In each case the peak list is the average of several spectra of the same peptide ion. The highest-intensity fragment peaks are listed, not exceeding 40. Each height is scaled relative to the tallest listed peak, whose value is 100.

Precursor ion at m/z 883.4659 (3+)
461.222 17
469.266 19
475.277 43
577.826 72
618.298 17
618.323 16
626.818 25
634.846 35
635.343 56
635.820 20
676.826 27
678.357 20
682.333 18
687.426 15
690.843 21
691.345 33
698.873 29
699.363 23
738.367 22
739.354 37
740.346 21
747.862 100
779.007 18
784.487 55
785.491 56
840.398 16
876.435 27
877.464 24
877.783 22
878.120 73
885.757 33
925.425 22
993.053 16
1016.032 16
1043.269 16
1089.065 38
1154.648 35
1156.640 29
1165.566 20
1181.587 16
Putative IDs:
* QELVHAN(+0.98)QIFAQNPSWPVIAVTGK	low
* QELVHANQ(+0.98)IFAQNPSWPVIAVTGK	very low
Fragment matches, taking the likeliest candidate: [(461.222, "b8²⁺"), (475.277, "y5"), (577.826, "y11²⁺"), (618.298, "b11-NH3²⁺"), (626.818, "b11²⁺"), (634.846, "y12²⁺"), (678.357, "b6"), (682.333, "b12-NH3²⁺"), (687.426, "y7"), (690.843, "b12²⁺"), (691.345, "b12²⁺ iso1"), (698.873, "y13²⁺"), (699.363, "y13²⁺ iso1"), (739.354, "b13-NH3²⁺"), (747.862, "b13²⁺"), (784.487, "y8"), (785.491, "y8 iso1"), (877.464, "precursor-H2O³⁺"), (877.783, "precursor-NH3³⁺"), (1154.648, "y11"), (1181.587, "b10")]

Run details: The origin of the sample is Zea mays. MS2 fragmentation method: CID.